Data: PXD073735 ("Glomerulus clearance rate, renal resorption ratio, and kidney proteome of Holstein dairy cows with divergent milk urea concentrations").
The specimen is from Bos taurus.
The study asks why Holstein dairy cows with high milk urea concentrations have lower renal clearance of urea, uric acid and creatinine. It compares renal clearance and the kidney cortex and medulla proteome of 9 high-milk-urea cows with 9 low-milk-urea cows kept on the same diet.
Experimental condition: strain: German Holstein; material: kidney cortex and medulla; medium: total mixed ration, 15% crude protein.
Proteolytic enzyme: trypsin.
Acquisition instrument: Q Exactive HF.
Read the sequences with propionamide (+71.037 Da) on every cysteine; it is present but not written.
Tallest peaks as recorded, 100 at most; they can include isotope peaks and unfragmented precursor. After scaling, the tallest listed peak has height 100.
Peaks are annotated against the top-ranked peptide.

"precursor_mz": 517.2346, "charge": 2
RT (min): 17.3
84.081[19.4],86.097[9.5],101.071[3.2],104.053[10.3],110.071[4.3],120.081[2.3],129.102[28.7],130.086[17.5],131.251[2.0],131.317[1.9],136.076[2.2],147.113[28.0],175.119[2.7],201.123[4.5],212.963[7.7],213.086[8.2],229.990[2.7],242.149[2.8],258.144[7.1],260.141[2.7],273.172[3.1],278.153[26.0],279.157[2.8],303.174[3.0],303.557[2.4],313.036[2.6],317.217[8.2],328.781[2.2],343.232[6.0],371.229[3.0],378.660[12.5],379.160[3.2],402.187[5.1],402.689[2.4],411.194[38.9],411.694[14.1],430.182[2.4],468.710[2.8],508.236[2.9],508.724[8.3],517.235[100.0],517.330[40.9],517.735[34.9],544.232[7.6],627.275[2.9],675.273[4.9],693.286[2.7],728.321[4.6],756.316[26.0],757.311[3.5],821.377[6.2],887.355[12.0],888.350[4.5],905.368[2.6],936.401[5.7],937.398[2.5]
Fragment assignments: y1 147.113, y2 278.153, y6 821.377, y6^2 411.194, y7 936.401, y7^2 468.710, b2 213.086, b5 627.275, b6 756.316, b6^2 378.660, b7 887.355, y1-18 129.102, y1-17 130.086, y2-18 260.141, y6-18^2 402.187, a6 728.321, precursor-18^2 508.236, precursor-17^2 508.724, precursor^2 517.235, internal EREE 544.232, immonium K-17 84.081, immonium M 104.053, y2+i 279.157, b6^2+i 379.160, y6-18^2+i 402.689, y6^2+i 411.694, precursor^2+i 517.735, y7+i 937.398
ID: PDEREEMK
P(correct): 95%
Mods: none
Calculated mass: 1032.4546 Da
Precursor mass error: +0.0 ppm
Share of listed intensity explained: 75%